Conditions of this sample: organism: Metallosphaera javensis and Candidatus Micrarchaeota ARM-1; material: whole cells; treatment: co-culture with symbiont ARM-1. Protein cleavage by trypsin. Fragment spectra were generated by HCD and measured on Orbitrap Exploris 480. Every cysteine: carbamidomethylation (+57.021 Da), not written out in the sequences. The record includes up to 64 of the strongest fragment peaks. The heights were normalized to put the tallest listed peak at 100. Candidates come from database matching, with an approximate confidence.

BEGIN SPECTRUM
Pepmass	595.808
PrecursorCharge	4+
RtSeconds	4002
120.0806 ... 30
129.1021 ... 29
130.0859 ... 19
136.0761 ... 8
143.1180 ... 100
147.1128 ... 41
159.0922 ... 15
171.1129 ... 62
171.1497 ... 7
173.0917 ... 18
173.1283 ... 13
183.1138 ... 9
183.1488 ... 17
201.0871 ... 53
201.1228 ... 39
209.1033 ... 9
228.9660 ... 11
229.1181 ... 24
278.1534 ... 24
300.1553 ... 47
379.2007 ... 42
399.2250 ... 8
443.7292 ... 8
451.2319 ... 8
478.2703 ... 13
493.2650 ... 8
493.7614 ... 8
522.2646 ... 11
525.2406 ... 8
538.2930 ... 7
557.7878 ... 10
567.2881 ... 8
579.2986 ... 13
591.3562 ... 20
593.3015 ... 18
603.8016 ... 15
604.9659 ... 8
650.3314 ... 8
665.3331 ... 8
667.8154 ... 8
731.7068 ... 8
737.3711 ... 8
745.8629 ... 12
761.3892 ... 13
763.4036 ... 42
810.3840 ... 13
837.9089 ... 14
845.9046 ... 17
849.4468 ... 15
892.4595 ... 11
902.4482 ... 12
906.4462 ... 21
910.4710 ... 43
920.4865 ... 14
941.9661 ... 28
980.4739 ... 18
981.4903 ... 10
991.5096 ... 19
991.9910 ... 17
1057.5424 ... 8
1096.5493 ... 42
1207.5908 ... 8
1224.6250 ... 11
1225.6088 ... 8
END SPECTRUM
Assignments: {"147.1128": "y1 +K", "278.1534": "y2 +M", "379.2007": "y3 +T", "478.2703": "y4 +V", "591.3562": "y5 +L", "763.4036": "y7 +GN(+0.98)", "910.4710": "y8 +F", "1096.5493": "y9 +W", "906.4462": "y15^2", "941.9661": "y16^2 +A", "991.5096": "y17^2 +V", "737.3711": "y19^3 +EV", "171.1129": "b2 +VA", "300.1553": "b3 +E", "399.2250": "b4 +V", "129.1021": "y1-18", "130.0859": "y1-17", "892.4595": "y8-18", "1207.5908": "y10-17", "603.8016": "y10-18^2", "143.1180": "a2", "173.0917": "internal AE-28", "173.1283": "internal VT-28", "183.1138": "internal VT-18", "201.0871": "internal AE", "201.1228": "internal VT", "209.1033": "internal AH", "229.1181": "internal EV", "451.2319": "internal AHEL", "120.0806": "imm. F", "159.0922": "imm. W"}
Rank 1: VAEVVAHELAHQWFGN(+0.98)LVTMK
Confidence in the match: 98%
Mods: deamidation on N16; Formula: C109H166N28O30S; Calculated mass: 2379.2045 Da; Intensity explained: 70%; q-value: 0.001; Precursor neutral mass: 2379.203 Da; Order not shown by the fragments: V1-A2, H7-Q12, G15-N16